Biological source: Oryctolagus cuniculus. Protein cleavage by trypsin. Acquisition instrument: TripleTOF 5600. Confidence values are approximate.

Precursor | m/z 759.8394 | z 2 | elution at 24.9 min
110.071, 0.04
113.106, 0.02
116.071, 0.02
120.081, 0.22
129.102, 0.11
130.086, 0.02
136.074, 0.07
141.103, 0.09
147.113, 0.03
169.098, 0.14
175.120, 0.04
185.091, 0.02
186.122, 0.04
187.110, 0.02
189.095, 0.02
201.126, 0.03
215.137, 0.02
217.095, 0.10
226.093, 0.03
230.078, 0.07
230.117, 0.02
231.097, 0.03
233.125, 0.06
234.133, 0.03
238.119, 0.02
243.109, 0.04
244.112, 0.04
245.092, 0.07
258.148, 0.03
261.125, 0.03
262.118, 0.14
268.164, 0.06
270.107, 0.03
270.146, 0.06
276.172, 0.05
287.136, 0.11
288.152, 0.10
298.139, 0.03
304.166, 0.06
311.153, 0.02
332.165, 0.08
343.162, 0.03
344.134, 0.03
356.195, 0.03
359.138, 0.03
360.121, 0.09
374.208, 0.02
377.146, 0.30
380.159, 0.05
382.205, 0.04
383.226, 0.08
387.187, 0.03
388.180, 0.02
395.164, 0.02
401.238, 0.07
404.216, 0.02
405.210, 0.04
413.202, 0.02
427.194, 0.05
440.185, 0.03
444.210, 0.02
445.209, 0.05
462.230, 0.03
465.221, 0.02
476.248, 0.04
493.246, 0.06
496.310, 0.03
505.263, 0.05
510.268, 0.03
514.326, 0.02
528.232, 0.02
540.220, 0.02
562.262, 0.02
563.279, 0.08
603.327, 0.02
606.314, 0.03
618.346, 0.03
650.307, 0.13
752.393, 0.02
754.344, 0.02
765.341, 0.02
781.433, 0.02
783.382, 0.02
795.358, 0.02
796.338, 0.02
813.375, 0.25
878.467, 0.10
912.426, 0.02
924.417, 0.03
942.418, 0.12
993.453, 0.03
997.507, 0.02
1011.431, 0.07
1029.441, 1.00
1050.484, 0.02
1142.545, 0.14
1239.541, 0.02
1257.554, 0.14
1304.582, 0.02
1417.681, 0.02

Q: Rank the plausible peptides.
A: FNDISEYSSATER - very high, 99%

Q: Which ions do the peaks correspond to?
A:
175.120  y1 +R
304.166  y2 +E
405.210  y3 +T
476.248  y4 +A
563.279  y5 +S
650.307  y6 +S
813.375  y7 +Y
942.418  y8 +E
1029.441  y9 +S
1142.545  y10 +I
1257.554  y11 +D
262.118  b2 +FN
377.146  b3 +D
287.136  y2-NH3
388.180  y3-NH3
795.358  y7-H2O
796.338  y7-NH3
924.417  y8-H2O
1011.431  y9-H2O
1239.541  y11-H2O
244.112  b2-H2O
245.092  b2-NH3
359.138  b3-H2O
360.121  b3-NH3
230.078  internal ND
231.097  internal TE
343.162  internal NDI
120.081  immonium F
136.074  immonium Y

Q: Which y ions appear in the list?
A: y1, y2, y3, y4, y5, y6, y7, y8, y9, y10 and y11.

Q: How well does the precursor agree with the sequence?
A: The mass error is +0.5 ppm, as the calculated m/z is 759.8390.

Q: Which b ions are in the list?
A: b2 and b3.